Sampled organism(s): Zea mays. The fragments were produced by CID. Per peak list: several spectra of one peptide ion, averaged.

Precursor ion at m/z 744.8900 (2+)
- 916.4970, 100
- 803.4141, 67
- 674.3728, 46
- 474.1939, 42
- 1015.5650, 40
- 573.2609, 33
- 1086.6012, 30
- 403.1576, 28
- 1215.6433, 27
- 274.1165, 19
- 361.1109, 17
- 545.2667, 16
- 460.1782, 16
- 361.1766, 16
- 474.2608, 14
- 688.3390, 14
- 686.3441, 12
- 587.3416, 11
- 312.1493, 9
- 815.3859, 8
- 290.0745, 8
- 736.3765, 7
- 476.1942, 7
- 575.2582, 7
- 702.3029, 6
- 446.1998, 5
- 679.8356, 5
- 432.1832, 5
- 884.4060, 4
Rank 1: LC(cam)EAVLESIIGER
Confidence: very strong, 99%
Not ruled out: none close
PTMs: carbamidomethylation on C2
Molecular formula: C63H109N17O22S
Matched intensity: 93%
Bonds covered: 10 of 12
From protein: Chalcone--flavanone isomerase (CHI, Q08704)
Position in protein: 181-193
Protein's organism: Zea mays
Peaks accounted for:
274.1165 b(2)
290.0745 internal C(cam)E
361.1109 internal C(cam)EA
361.1766 y(3)
403.1576 b(3)
446.1998 a(4)
460.1782 internal C(cam)EAV
474.1939 b(4)
474.2608 y(4)
545.2667 a(5)
573.2609 b(5)
587.3416 y(5)
674.3728 y(6)
686.3441 b(6)
688.3390 y(12)++
803.4141 y(7)
815.3859 b(7)
884.4060 b(8)-H2O
916.4970 y(8)
1015.5650 y(9)
1086.6012 y(10)
1215.6433 y(11)